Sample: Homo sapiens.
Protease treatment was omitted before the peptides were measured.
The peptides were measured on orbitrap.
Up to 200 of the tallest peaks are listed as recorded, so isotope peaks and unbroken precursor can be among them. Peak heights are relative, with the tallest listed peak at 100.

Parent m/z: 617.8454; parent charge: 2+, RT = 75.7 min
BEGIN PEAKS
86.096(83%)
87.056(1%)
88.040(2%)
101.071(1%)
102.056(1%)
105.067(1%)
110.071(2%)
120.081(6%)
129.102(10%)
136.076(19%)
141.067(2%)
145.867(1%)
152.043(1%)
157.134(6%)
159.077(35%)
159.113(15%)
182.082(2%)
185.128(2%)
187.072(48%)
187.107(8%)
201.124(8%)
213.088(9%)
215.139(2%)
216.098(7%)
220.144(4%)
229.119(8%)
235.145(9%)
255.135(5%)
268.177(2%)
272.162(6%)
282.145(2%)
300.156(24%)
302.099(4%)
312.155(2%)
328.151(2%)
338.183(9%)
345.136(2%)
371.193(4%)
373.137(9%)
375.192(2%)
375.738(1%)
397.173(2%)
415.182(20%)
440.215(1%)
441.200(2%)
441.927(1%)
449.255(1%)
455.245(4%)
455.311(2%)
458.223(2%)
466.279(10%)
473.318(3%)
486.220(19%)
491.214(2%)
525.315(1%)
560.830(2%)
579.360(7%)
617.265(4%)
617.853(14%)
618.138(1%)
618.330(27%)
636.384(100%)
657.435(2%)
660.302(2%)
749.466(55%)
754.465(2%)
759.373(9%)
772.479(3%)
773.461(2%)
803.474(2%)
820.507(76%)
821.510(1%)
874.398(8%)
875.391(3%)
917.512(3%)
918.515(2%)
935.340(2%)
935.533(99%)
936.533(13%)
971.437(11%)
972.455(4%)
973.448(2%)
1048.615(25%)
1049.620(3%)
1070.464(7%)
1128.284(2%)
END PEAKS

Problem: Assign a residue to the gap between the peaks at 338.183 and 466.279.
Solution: For a gap of 128.096, the match is lysine (K), with residue mass 128.095.

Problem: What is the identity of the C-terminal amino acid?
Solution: Tyrosine [Y].

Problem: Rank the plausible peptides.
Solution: DALDALGLKRY 0.99

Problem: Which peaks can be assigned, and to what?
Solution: 86.096 (immonium L/I), 88.040 (a1), 136.076 (immonium Y), 157.134 (internal-AL-CO), 159.077 (a2), 182.082 (y1), 185.128 (internal-AL), 187.072 (b2), 201.124 (internal-LD-CO), 229.119 (internal-LD), 272.162 (a3), 282.145 (b3-H2O), 300.156 (b3), 338.183 (y2), 371.193 (internal-ALDA), 397.173 (b4-H2O), 415.182 (b4), 449.255 (b9^2+), 455.311 (internal-GLKR), 458.223 (a5), 466.279 (y3), 486.220 (b5), 579.360 (y4), 636.384 (y5), 749.466 (y6), 803.474 (y7-NH3), 820.507 (y7), 821.510 (y7 13C), 917.512 (y8-H2O), 918.515 (y8-H2O 13C), 935.533 (y8), 936.533 (y8 13C), 1048.615 (y9), 1049.620 (y9 13C)